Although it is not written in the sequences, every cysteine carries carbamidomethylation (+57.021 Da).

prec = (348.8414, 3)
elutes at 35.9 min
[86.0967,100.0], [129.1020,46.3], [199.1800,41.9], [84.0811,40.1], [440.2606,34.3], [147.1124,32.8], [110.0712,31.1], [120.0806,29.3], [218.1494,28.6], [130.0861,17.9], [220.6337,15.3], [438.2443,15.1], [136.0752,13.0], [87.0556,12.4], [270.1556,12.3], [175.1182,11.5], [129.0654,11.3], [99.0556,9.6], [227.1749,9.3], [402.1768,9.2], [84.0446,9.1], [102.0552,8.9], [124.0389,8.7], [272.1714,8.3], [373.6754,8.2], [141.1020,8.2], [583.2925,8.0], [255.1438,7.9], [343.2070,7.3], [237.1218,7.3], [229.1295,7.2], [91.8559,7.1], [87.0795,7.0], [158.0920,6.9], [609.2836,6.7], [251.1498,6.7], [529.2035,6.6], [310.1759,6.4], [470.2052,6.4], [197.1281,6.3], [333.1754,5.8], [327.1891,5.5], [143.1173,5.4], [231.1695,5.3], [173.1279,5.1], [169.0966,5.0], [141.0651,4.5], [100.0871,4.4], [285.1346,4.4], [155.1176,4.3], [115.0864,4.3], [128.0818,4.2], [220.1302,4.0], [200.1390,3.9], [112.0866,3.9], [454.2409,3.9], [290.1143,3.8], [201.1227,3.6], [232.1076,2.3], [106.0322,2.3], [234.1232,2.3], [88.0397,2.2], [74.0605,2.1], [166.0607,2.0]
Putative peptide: NALHFEDAK
Probability: 99%
Other contenders: none in contention
Molecular formula: C46H69N13O15
Theoretical neutral mass: 1043.5036 Da
Error: -1.2 ppm
Intensity explained: 54%
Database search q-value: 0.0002
Protein's organism: Saccharomyces cerevisiae
Precursor neutral mass: 1043.502 Da
Fragment ions:
[86.0967,100.0] "imm(L/I)", [129.1020,46.3] "y1-H2O", [199.1800,41.9] "unassigned", [84.0811,40.1] "imm(K-NH3)", [440.2606,34.3] "unassigned", [147.1124,32.8] "y1", [110.0712,31.1] "imm(H)", [120.0806,29.3] "imm(F)", [218.1494,28.6] "y2", [130.0861,17.9] "y1-NH3", [220.6337,15.3] "unassigned", [438.2443,15.1] "unassigned", [136.0752,13.0] "unassigned", [87.0556,12.4] "a1", [270.1556,12.3] "unassigned", [175.1182,11.5] "unassigned", [129.0654,11.3] "unassigned", [99.0556,9.6] "unassigned", [227.1749,9.3] "unassigned", [402.1768,9.2] "unassigned", [84.0446,9.1] "imm(E-H2O)", [102.0552,8.9] "imm(E)", [124.0389,8.7] "unassigned", [272.1714,8.3] "unassigned", [373.6754,8.2] "y6++", [141.1020,8.2] "unassigned", [583.2925,8.0] "b5", [255.1438,7.9] "unassigned", [343.2070,7.3] "unassigned", [237.1218,7.3] "unassigned", [229.1295,7.2] "unassigned", [91.8559,7.1] "unassigned", [87.0795,7.0] "unassigned", [158.0920,6.9] "a2", [609.2836,6.7] "y5", [251.1498,6.7] "unassigned", [529.2035,6.6] "internal HFED", [310.1759,6.4] "unassigned", [470.2052,6.4] "unassigned", [197.1281,6.3] "unassigned", [333.1754,5.8] "y3", [327.1891,5.5] "unassigned", [143.1173,5.4] "unassigned", [231.1695,5.3] "unassigned", [173.1279,5.1] "unassigned", [169.0966,5.0] "unassigned", [141.0651,4.5] "unassigned", [100.0871,4.4] "unassigned", [285.1346,4.4] "unassigned", [155.1176,4.3] "unassigned", [115.0864,4.3] "unassigned", [128.0818,4.2] "unassigned", [220.1302,4.0] "unassigned", [200.1390,3.9] "y2-H2O", [112.0866,3.9] "unassigned", [454.2409,3.9] "unassigned", [290.1143,3.8] "unassigned", [201.1227,3.6] "y2-NH3", [232.1076,2.3] "unassigned", [106.0322,2.3] "unassigned", [234.1232,2.3] "unassigned", [88.0397,2.2] "imm(D)", [74.0605,2.1] "y1++", [166.0607,2.0] "unassigned"

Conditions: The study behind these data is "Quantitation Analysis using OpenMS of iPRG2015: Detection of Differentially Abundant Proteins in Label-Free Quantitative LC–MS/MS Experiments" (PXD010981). Species: Saccharomyces cerevisiae. Experimental condition: strain: S288c (ATCC 204508); material: tryptic digest of whole cells with spiked-in protein digests; spike-in mixture: sample 1. For digestion, trypsin was used. Instrument = Q Exactive; fragmentation = HCD.